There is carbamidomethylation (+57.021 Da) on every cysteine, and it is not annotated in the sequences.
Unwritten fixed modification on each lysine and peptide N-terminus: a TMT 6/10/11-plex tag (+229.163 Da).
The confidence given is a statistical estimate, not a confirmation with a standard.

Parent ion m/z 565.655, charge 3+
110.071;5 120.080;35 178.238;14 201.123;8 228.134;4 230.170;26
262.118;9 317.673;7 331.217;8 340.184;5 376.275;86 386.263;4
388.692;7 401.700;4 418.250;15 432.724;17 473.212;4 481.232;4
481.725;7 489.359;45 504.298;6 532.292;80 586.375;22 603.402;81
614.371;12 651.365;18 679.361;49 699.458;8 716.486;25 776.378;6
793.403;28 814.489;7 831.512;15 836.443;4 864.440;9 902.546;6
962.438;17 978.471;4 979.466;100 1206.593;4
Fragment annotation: [(376.275, "y1+"), (489.359, "y2+"), (603.402, "y3+"), (716.486, "y4+"), (831.512, "y5+"), (902.546, "y6+"), (331.217, "b1+"), (418.250, "b2+"), (532.292, "b3+"), (679.361, "b4+"), (793.403, "b5+"), (864.440, "b6+"), (979.466, "b7+"), (1206.593, "b9+"), (586.375, "y3-NH3+"), (699.458, "y4-NH3+"), (814.489, "y5-NH3+"), (776.378, "b5-NH3+"), (962.438, "b7-NH3+"), (504.298, "a3+"), (651.365, "a4+"), (836.443, "a6+"), (228.134, "internal-IN"), (262.118, "internal-NF"), (120.080, "imm F"), (230.170, "cleaved tag")]
Likeliest peptide: TSNFNADINLK - 0.99
Modifications: only the fixed ones | Molecular formula: C69[13C]8H125N17[15N]2O23 | Monoisotopic mass: 1693.9405 Da | Intensity explained: 88% | Backbone bonds with an ion: 10 of 10 | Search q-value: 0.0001 | Source protein: Complement component C9 (C9, A0ABI8A5A3) | Residues: 232-242 | Residues the ladder does not order: none

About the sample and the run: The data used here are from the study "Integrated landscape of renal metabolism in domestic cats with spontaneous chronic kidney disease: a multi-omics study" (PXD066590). Organism of origin: Felis catus. The sample: material: kidney medulla. Peptides were produced with trypsin as the protease. Source instrument: Orbitrap Fusion Lumos.